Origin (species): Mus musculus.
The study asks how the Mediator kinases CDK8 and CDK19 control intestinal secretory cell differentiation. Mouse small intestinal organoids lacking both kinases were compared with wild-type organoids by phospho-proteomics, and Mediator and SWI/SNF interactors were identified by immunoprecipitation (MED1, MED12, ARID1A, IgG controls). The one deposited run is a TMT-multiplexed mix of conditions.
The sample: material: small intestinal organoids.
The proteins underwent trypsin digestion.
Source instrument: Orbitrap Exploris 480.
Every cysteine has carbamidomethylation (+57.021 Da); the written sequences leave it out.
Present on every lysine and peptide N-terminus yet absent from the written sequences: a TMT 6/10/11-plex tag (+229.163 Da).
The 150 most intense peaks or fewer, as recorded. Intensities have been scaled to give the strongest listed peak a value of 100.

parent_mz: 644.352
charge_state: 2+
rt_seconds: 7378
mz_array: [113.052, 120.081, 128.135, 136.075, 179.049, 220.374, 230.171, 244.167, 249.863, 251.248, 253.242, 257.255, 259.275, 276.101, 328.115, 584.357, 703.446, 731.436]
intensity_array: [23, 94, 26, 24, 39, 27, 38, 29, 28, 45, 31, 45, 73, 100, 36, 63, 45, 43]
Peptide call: APSVFPLAPC [0.75]
Precursor neutral mass: 1286.689 Da
What each peak is:
| m/z | ion |
|---|---|
| 120.081 | Imm-F |
| 128.135 | reporter |
| 179.049 | y1 |
| 230.171 | intact tag |
| 276.101 | y2 |
| 584.357 | b4 |
| 731.436 | b5 |